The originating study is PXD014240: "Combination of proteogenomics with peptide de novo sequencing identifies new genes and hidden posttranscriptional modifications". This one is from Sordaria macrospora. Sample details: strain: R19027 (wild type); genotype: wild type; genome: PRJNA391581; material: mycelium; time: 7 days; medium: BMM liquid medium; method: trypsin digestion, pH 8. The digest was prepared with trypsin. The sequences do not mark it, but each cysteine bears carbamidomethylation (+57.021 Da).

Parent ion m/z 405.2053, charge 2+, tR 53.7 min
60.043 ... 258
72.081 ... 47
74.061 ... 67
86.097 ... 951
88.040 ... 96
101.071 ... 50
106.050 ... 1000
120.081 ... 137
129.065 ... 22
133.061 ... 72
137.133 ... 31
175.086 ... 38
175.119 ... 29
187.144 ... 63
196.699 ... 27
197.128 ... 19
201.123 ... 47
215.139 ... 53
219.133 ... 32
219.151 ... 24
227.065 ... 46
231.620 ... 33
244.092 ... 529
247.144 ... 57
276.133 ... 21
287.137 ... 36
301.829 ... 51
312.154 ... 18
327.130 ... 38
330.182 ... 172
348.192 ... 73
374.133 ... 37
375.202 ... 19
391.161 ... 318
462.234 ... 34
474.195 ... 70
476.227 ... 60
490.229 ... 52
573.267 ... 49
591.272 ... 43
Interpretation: DQFVTIS (confident)
Modified residues: none
Theoretical neutral mass: 808.3967 Da
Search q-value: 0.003
Protein match: Argininosuccinate synthase (SMACR_05724, A0A8S9A3T6)
Position in protein: 314-320
Neutral mass: 808.396 Da
Residues whose order the peaks leave open: D1-Q2
Fragment assignments:
60.043	immonium S
72.081	immonium V
74.061	immonium T
86.097	immonium L/I
88.040	a_1
101.071	immonium Q
106.050	y_1
120.081	immonium F
187.144	TI-CO internal
197.128	TI-H2O internal
201.123	y_2-H2O
215.139	TI internal
219.133	y_2
227.065	b_2-NH3
244.092	b_2
247.144	FV internal
276.133	QF internal
330.182	FVT-H2O internal
348.192	FVT internal
374.133	b_3-NH3
375.202	QFV internal
391.161	b_3
462.234	a_4
490.229	b_4
573.267	b_5-H2O
591.272	b_5